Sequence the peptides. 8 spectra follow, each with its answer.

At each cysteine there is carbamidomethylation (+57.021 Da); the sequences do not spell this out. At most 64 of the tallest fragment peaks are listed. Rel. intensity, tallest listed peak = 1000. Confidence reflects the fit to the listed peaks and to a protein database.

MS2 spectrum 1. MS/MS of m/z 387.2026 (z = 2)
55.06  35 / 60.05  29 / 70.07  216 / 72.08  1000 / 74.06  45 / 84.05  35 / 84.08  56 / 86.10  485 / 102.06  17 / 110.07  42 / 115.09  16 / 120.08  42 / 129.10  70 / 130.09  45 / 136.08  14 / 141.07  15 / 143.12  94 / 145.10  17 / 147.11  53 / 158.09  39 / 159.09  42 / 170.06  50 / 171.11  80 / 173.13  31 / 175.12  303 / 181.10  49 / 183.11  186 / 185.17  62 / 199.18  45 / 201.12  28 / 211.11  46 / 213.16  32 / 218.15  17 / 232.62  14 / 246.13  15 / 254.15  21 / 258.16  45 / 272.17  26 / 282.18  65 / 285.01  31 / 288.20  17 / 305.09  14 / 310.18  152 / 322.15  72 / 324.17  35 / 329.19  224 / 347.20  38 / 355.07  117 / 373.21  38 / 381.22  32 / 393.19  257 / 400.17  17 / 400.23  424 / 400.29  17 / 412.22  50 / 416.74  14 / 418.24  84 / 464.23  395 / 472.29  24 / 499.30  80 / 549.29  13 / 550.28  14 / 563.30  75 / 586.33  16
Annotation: imm V (72.08) | a1 (84.05) | int VA-CO (143.12) | y1-NH3 (158.09) | int VA (171.11) | y1 (175.12) | a2 (183.11) | b2 (211.11) | y4^2 (232.62) | y2-CH4SO (258.16) | a3 (282.18) | b3 (310.18) | y2 (322.15) | y3-CH4SO (329.19) | b4 (381.22) | y3 (393.19) | y4-CH4SO (400.23) | y4 (464.23) | y5-CH4SO (499.30) | y5 (563.30)
Best match: (-17.03)-QVVAAM(+15.99)R (confident)
Calculated mass: 772.3902 Da
Observed mass: 772.391 Da
Order not shown by the fragments: Q1-V2

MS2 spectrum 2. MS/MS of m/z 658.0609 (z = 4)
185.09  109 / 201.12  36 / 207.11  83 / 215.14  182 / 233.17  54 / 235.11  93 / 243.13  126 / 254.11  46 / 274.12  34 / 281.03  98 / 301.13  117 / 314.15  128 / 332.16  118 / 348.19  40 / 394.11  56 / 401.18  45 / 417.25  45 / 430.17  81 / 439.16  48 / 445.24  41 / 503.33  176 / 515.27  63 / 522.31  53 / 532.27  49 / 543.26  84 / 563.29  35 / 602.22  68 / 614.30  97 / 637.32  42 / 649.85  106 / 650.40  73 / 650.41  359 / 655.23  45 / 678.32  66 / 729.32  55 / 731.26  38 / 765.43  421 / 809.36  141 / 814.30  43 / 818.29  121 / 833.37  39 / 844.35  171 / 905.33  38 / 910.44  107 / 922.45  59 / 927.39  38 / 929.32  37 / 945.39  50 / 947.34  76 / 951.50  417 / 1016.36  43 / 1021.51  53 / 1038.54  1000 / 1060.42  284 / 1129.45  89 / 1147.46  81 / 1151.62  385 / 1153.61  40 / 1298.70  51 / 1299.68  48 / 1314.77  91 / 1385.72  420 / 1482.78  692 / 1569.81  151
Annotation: int SP (185.09) | int LS (201.12) | int SF-CO (207.11) | a2 (215.14) | int SF (235.11) | b2 (243.13) | int SW (274.12) | int YH (301.13) | int PSF-H2O (314.15) | int PSF (332.16) | int SFL (348.19) | int EYH (430.17) | int HADD (439.16) | int PSFL (445.24) | y4 (503.33) | a4 (515.27) | int PSFLS (532.27) | b4 (543.26) | b5 (614.30) | y10^2 (649.85) | y5 (650.40) | b6 (729.32) | y6 (765.43) | b7 (844.35) | b8-H2O (927.39) | b8 (945.39) | y7 (951.50) | y8-NH3 (1021.51) | y8 (1038.54) | b9 (1060.42) | b10-H2O (1129.45) | b10 (1147.46) | y9 (1151.62) | y10 (1298.70) | y11 (1385.72) | y12 (1482.78) | y13 (1569.81)
Best match: IEYHADDTDSPSFLSWDFSLRK (confident)
Calculated mass: 2628.2132 Da
Observed mass: 2628.214 Da
Order not shown by the fragments: I1-E2, Y3-H4, S19-K22

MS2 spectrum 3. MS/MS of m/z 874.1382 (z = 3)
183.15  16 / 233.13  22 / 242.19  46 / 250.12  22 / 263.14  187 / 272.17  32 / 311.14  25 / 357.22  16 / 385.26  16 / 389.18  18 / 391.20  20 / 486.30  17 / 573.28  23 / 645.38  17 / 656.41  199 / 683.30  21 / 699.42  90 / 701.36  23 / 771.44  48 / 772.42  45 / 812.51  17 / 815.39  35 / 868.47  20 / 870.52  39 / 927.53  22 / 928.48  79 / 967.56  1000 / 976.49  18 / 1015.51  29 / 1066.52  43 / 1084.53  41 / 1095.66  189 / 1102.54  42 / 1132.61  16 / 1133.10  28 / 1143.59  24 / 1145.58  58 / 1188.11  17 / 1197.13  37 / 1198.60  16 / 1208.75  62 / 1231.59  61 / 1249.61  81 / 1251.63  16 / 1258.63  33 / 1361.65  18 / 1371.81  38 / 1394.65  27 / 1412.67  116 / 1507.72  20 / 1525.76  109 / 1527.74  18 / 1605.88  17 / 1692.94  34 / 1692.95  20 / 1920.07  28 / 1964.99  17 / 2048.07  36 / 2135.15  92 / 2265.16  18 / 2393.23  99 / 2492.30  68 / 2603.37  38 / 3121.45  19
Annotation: int LK (242.19) | y2 (272.17) | b3 (357.22) | y3 (385.26) | y4 (486.30) | b5 (573.28) | y6 (656.41) | y7 (771.44) | b7 (815.39) | p-NH3^3 (868.47) | y8 (870.52) | b8 (928.48) | y9 (967.56) | b9 (1015.51) | b10-H2O (1084.53) | y10 (1095.66) | b10 (1102.54) | y20^2 (1132.61) | y21-H2O^2 (1188.11) | y21^2 (1197.13) | y11 (1208.75) | b11-H2O (1231.59) | b11 (1249.61) | y12 (1371.81) | b12-H2O (1394.65) | b12 (1412.67) | b13-H2O (1507.72) | b13 (1525.76) | y14 (1605.88) | y15 (1692.94) | y17 (1920.07) | b17 (1964.99) | y19 (2135.15) | y21 (2393.23) | y22 (2492.30)
Best match: KVEESQNISSFYLKPVDGITLPR (confident)
Calculated mass: 2619.3908 Da
Observed mass: 2619.393 Da
Order not shown by the fragments: G18-I19, P22-R23

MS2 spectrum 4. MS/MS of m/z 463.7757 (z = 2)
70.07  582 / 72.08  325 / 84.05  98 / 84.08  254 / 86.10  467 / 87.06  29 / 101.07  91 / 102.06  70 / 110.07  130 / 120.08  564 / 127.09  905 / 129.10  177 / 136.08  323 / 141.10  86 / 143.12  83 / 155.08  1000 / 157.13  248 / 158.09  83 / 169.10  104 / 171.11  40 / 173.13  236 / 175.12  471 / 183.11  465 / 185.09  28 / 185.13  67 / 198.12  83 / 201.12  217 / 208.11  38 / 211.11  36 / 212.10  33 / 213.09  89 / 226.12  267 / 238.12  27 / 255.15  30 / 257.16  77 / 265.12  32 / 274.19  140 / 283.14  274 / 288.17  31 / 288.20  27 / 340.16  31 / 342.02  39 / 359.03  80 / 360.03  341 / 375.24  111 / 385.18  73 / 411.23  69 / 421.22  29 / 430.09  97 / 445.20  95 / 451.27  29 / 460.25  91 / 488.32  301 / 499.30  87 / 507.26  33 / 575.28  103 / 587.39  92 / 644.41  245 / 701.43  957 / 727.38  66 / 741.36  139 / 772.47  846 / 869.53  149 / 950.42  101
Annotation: imm P (70.07) | imm V (72.08) | imm L/I (86.10) | a2 (127.09) | int PA-CO (141.10) | b2 (155.08) | y1-NH3 (158.09) | int PA (169.10) | int TV-CO (173.13) | y1 (175.12) | int TV-H2O (183.11) | a3 (198.12) | int TV (201.12) | b3-H2O (208.11) | b3 (226.12) | a4 (255.15) | y2-NH3 (257.16) | y2 (274.19) | b4 (283.14) | b5 (340.16) | y3 (375.24) | b6-H2O (421.22) | y4 (488.32) | y5 (587.39) | y6 (644.41) | y7 (701.43) | y8 (772.47) | y9 (869.53)
Best match: GPAGGVITVR (confident)
Calculated mass: 925.5345 Da
Observed mass: 925.537 Da
Order not shown by the fragments: none

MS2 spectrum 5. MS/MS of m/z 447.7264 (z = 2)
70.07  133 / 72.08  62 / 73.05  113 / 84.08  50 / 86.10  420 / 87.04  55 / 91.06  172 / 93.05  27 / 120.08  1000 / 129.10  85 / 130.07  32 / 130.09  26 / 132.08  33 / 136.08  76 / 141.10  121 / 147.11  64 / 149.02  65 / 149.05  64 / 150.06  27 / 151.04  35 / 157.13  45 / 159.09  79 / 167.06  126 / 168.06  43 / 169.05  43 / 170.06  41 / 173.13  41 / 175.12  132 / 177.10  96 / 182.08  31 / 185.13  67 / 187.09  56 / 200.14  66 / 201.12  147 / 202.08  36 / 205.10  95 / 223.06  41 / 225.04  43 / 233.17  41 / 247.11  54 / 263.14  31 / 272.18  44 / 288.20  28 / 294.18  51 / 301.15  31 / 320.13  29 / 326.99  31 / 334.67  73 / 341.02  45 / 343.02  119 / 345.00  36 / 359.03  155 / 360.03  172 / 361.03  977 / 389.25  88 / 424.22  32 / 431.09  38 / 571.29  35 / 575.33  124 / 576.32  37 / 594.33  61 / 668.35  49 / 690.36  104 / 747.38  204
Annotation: imm L/I (86.10) | imm F (120.08) | imm W (159.09) | y1 (175.12) | a2 (177.10) | b2-H2O (187.09) | b2 (205.10) | y2 (288.20) | b3 (320.13) | y3 (389.25) | y4 (575.33) | y5 (690.36) | y6 (747.38)
Best match: FGDWTIR (confident)
Calculated mass: 893.4396 Da
Observed mass: 893.438 Da
Order not shown by the fragments: none

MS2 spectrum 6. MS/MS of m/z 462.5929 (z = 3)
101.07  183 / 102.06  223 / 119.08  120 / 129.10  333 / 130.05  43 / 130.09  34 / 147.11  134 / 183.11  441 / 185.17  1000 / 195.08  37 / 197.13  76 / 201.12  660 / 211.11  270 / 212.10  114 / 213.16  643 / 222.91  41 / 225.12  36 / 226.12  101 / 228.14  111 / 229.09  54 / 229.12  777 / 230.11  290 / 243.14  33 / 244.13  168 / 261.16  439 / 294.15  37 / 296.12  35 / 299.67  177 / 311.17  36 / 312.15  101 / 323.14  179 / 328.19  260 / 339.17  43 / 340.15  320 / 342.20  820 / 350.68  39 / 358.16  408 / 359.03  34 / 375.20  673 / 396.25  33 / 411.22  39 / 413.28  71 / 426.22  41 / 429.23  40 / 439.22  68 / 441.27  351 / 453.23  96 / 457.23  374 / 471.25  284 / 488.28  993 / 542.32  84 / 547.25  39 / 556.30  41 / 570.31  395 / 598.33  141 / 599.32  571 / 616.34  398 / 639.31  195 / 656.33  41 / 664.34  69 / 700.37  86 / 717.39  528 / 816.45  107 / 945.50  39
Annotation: imm Q (101.07) | imm E (102.06) | y1-H2O (129.10) | y1-NH3 (130.09) | y1 (147.11) | int VT-H2O (183.11) | a2 (185.17) | int VT (201.12) | int VE-H2O (211.11) | int TQ-H2O (212.10) | b2 (213.16) | int LN (228.14) | int NN (229.09) | int VE (229.12) | int TQ (230.11) | y2-NH3 (244.13) | y2 (261.16) | int VEV (328.19) | b3 (342.20) | y6-NH3^2 (350.68) | int EVE (358.16) | y3 (375.20) | a4 (413.28) | int VEVT (429.23) | b4 (441.27) | int VEVE (457.23) | y4 (488.28) | a5 (542.32) | b5 (570.31) | y5-NH3 (599.32) | y5 (616.34) | y6-NH3 (700.37) | y6 (717.39) | y7 (816.45) | y8 (945.50)
Best match: IVEVEVTQLNNK (confident)
Calculated mass: 1384.7562 Da
Observed mass: 1384.757 Da
Order not shown by the fragments: I1-V2

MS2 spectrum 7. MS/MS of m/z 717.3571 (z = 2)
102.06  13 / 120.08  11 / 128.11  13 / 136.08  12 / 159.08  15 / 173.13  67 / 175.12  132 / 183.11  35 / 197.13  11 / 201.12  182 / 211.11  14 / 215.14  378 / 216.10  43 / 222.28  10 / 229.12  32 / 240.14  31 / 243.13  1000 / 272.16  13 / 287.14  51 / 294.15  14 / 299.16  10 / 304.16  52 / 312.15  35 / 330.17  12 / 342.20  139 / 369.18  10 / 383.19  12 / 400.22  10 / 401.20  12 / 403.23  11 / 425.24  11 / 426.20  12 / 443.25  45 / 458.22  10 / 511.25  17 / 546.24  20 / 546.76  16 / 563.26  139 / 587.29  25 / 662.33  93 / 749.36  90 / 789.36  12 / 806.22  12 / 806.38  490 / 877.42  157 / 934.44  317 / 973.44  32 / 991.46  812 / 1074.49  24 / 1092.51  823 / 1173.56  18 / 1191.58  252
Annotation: imm E (102.06) | int TG (159.08) | int VT-CO (173.13) | y1 (175.12) | int VT-H2O (183.11) | int VT (201.12) | int EV-H2O (211.11) | a2 (215.14) | int TGG (216.10) | int EV (229.12) | b2 (243.13) | y2-NH3 (287.14) | y2 (304.16) | b3 (342.20) | y3 (403.23) | b4-H2O (425.24) | b4 (443.25) | y11^2 (546.76) | y4 (563.26) | y12-H2O^2 (587.29) | y5 (662.33) | y6 (749.36) | y7-NH3 (789.36) | y7 (806.38) | y8 (877.42) | y9 (934.44) | y10 (991.46) | y11 (1092.51) | y12-H2O (1173.56) | y12 (1191.58)
Best match: LEVTGGAGSVCVER (confident)
Calculated mass: 1432.6980 Da
Observed mass: 1432.700 Da
Order not shown by the fragments: L1-E2

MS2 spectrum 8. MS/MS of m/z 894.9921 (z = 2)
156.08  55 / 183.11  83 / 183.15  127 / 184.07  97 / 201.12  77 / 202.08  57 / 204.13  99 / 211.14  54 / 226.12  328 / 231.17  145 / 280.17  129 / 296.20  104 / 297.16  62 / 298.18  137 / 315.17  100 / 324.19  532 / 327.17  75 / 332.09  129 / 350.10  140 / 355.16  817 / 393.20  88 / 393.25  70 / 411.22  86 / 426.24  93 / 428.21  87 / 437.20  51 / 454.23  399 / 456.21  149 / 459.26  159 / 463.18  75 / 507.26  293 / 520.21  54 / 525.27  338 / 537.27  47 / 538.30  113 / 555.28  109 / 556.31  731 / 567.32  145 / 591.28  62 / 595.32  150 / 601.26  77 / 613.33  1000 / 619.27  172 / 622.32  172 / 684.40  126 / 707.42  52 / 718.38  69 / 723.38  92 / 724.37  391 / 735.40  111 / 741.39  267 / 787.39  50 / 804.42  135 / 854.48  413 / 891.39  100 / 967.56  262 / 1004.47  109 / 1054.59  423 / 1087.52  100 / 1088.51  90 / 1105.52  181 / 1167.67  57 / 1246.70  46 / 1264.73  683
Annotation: a2 (183.11) | int PL-CO (183.15) | int SN-H2O (184.07) | int LS (201.12) | int SN (202.08) | y2 (204.13) | int PL (211.14) | int PLS-H2O (280.17) | a3 (296.20) | int LSN-H2O (297.16) | int PLS (298.18) | int LSN (315.17) | b3 (324.19) | b4 (411.22) | y5 (459.26) | b5-H2O (507.26) | b5 (525.27) | y6-H2O (538.30) | y6 (556.31) | y7-H2O (595.32) | y7 (613.33) | b6 (622.32) | b7-NH3 (718.38) | y8-H2O (723.38) | y8-NH3 (724.37) | b7 (735.40) | y8 (741.39) | b8-H2O (804.42) | y9 (854.48) | y10 (967.56) | y11 (1054.59) | y12 (1167.67) | y13 (1264.73)
Best match: (-17.03)-QVLSNPLSLIQGPPGTGK (confident)
Calculated mass: 1787.9781 Da
Observed mass: 1787.970 Da
Order not shown by the fragments: Q1-L3, P14-T16, G17-K18

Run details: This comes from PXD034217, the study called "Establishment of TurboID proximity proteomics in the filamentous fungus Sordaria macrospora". Species of origin: Sordaria macrospora. The proteins were cleaved with trypsin. What were the spectra measured on? Q Exactive HF. These are deconvoluted peaks, so an ion of higher charge, the precursor included, can appear at its 1+ m/z.